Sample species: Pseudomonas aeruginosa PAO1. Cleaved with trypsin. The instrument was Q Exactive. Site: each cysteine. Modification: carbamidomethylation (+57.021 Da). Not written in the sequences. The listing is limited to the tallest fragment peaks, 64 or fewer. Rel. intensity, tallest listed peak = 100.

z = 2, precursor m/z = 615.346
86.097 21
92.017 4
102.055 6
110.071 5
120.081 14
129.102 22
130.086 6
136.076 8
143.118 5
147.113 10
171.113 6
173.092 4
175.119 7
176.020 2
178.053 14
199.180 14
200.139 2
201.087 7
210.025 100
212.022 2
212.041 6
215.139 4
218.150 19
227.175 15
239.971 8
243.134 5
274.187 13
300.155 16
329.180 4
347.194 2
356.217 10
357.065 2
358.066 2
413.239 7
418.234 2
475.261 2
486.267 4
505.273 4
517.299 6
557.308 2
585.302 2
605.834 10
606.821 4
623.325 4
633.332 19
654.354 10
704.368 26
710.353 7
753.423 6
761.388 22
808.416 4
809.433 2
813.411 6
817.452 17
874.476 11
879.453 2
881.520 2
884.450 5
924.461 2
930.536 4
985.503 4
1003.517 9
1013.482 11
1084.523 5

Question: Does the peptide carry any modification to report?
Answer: None to report.

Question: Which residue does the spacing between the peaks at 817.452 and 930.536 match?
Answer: Difference 113.084, in line with leucine or isoleucine (L/I) (residue mass 113.084).

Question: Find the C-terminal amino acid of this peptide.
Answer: R, arginine.

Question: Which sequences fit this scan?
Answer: LGELLAQSGSVR [99%]

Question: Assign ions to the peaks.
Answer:
86.097,immonium L/I
102.055,immonium E
143.118,a2
171.113,b2
175.119,y1
274.187,y2
300.155,b3
356.217,int ELL
413.239,b4
505.273,y5
633.332,y6
704.368,y7
817.452,y8
930.536,y9
Looks chimeric with: EAFKVHGIEAK (2+), giving y1 147.113, b2 201.087, y2 218.150, y3 347.194, y5 517.299, y6 654.354, y7 753.423, y8 881.520